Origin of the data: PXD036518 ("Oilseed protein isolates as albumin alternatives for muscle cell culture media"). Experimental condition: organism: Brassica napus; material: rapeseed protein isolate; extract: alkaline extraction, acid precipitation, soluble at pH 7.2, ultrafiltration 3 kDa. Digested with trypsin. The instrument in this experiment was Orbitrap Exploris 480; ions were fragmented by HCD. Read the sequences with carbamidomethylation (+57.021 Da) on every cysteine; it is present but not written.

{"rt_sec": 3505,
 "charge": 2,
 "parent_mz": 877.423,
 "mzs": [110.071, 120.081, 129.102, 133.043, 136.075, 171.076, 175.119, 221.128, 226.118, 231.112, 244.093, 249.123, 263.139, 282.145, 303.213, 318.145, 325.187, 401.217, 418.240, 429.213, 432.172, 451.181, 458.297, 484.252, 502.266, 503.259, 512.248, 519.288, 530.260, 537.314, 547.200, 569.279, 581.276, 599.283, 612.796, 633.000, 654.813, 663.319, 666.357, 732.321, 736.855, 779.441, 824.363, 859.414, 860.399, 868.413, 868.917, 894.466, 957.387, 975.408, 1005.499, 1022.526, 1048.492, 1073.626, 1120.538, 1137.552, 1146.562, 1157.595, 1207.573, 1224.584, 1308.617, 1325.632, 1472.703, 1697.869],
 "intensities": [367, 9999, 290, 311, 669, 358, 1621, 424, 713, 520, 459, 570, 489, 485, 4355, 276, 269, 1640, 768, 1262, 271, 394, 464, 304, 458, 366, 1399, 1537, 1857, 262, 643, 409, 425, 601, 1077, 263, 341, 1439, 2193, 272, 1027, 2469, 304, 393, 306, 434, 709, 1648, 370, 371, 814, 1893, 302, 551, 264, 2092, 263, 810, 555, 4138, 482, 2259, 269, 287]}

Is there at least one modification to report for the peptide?
Yes. To report: cyclisation to pyroglutamate on the N-terminus.

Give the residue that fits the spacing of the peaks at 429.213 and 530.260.
Measured gap 101.047 versus residue mass 101.048: a match to threonine (T).

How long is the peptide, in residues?
15 amino acid residues.

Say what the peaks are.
[(175.119, "y1"), (303.213, "y2"), (418.240, "y3"), (519.288, "y4"), (666.357, "y5"), (779.441, "y6"), (894.466, "y7"), (1022.526, "y8"), (1137.552, "y9"), (569.279, "y9^2"), (1224.584, "y10"), (612.796, "y10^2"), (1325.632, "y11"), (663.319, "y11^2"), (1472.703, "y12"), (736.855, "y12^2"), (282.145, "b3"), (429.213, "b4"), (530.260, "b5"), (732.321, "b7"), (975.408, "b9"), (401.217, "y3-NH3"), (502.266, "y4-NH3"), (1005.499, "y8-NH3"), (1308.617, "y11-NH3"), (654.813, "y11-NH3^2"), (512.248, "b5-H2O"), (599.283, "b6-H2O"), (957.387, "b9-H2O"), (868.413, "prec-H2O^2"), (868.917, "prec-NH3^2"), (221.128, "FT-CO internal"), (231.112, "FT-H2O internal"), (244.093, "DQ internal"), (249.123, "FT internal"), (432.172, "TSDQ internal"), (451.181, "FTSD internal"), (120.081, "imm F")]

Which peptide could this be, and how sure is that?
[Gln->pyro-Glu]-QGLFTSDQDLFTDKR (secure)

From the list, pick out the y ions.
y1, y2, y3, y4, y5, y6, y7, y8, y9, y10, y11 and y12.